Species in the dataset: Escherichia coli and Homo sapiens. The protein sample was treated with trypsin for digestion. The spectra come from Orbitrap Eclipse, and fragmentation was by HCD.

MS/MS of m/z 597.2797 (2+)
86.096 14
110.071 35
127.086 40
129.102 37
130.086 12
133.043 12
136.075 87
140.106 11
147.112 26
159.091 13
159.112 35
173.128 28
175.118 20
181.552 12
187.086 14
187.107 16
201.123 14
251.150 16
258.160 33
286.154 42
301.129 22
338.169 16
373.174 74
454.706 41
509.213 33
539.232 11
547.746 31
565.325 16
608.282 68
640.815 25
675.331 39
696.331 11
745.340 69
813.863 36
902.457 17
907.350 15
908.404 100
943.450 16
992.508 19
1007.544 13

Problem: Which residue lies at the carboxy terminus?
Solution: R (arginine).

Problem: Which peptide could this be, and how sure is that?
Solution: VWYHVC[+57.0215]SSR
Confidence: secure, 99%

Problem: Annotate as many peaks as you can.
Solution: Imm-H 110.07 | Imm-C(cam) 133.04 | Imm-Y 136.08 | Imm-W 159.09 | y1 175.12 | a2 258.16 | b2 286.15 | internal YH 301.13 | y6++ 373.17 | y7++ 454.71 | y4 509.21 | y8-NH3++ 539.23 | y8++ 547.75 | y5 608.28 | y6 745.34 | y7 908.40

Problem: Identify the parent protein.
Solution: ATP-dependent RNA helicase DDX1 (DDX1, Q92499, Homo sapiens), residues 626 to 634.

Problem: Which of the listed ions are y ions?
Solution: y1, y4, y5, y6, y7 and y8.

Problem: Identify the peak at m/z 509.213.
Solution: What appears at m/z 509.213 is y4, namely the last 4 residues (CSSR), charge 1+.

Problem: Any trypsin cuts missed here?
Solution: The peptide contains none.